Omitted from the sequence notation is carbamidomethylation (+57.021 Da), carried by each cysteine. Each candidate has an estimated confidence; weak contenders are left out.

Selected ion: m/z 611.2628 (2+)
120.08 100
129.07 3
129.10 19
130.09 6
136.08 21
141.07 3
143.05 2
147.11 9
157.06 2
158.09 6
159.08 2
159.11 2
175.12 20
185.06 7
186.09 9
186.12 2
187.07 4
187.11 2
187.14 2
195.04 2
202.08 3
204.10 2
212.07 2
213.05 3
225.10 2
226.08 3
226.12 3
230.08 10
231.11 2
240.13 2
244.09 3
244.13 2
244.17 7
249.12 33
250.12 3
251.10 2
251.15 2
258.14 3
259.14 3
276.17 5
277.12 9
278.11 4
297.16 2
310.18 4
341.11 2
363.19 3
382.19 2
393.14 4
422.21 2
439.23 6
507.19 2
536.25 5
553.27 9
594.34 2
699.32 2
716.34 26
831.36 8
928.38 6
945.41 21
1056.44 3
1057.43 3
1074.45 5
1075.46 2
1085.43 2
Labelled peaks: [(175.12, "y1"), (276.17, "y2"), (439.23, "y3"), (553.27, "y4"), (716.34, "y5"), (831.36, "y6"), (945.41, "y7"), (1074.45, "y8"), (277.12, "b2"), (158.09, "y1-NH3"), (259.14, "y2-NH3"), (422.21, "y3-NH3"), (536.25, "y4-NH3"), (928.38, "y7-NH3"), (1056.44, "y8-H2O"), (1057.43, "y8-NH3"), (249.12, "a2"), (202.08, "int. ND-CO"), (226.08, "int. EN-H2O"), (230.08, "int. ND"), (244.09, "int. EN"), (278.11, "int. YN"), (393.14, "int. NDY"), (120.08, "F immonium"), (136.08, "Y immonium")]
Proposed peptides:
1. FENDYNYTR, 0.99
Modifications: none
Chemical formula: C54H72N14O19
Calculated monoisotopic mass: 1220.5098 Da
Precursor mass error: +1.0 ppm
Intensity explained: 71%
Bond coverage: 8 of 8
Protein match: Outer membrane protein beta-barrel domain-containing protein (TDE_2508, Q73JV3)
Location: 298-306
Taxon: Treponema denticola
Precursor neutral mass: 1220.511 Da
Cleavage: one end was not made by the enzyme

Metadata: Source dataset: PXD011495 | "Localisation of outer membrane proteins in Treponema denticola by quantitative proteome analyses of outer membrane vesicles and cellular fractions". Sample from Treponema denticola ATCC 35405. Protein digestion was performed with trypsin. MS instrument: Q Exactive.